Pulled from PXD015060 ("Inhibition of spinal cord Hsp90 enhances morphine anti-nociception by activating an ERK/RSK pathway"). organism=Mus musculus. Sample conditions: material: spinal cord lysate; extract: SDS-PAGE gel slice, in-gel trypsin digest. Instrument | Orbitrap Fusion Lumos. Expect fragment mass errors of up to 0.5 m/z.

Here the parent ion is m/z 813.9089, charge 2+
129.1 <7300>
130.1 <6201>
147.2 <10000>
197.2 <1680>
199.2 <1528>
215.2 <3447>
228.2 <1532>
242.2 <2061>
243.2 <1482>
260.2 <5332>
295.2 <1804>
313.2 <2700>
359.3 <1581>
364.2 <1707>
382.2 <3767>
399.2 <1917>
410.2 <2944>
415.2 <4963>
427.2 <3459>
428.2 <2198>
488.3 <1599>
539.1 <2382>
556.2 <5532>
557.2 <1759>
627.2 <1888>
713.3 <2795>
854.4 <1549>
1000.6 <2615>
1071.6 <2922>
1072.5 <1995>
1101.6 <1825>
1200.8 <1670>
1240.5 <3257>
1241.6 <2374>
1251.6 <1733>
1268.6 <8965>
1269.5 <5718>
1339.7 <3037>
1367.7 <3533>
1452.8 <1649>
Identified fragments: 147.2 = y1 +K | 260.2 = y2 +L | 359.3 = y3 +V | 488.3 = y4 +E | 1000.6 = y8 | 1071.6 = y9 +A | 1200.8 = y10 +E | 199.2 = b2 +(-nh3)-QS | 313.2 = b3 +N | 427.2 = b4 +N | 556.2 = b5 +E | 627.2 = b6 +A | 854.4 = b8 +NL | 1268.6 = b11 +REE | 1367.7 = b12 +V | 129.1 = y1-H2O | 242.2 = y2-H2O | 295.2 = b3-H2O | 410.2 = b4-NH3 | 539.1 = b5-NH3 | 1251.6 = b11-NH3 | 399.2 = a4 | 713.3 = a7 | 1452.8 = a13 | 557.2 = b5 iso1 | 1072.5 = y9 iso1 | 1269.5 = b11 iso1
Best hit: (-nh3)-QSNNEANLREEVLK, confident, 99%
Molecular formula: C67H111N21O26 | Protein: Programmed cell death 6-interacting protein (Pdcd6ip, Q9WU78) | Organism: Mus musculus | Neutral mass: 1625.803 Da | Residues whose order the peaks leave open: Q1-S2, N7-L8, R9-E10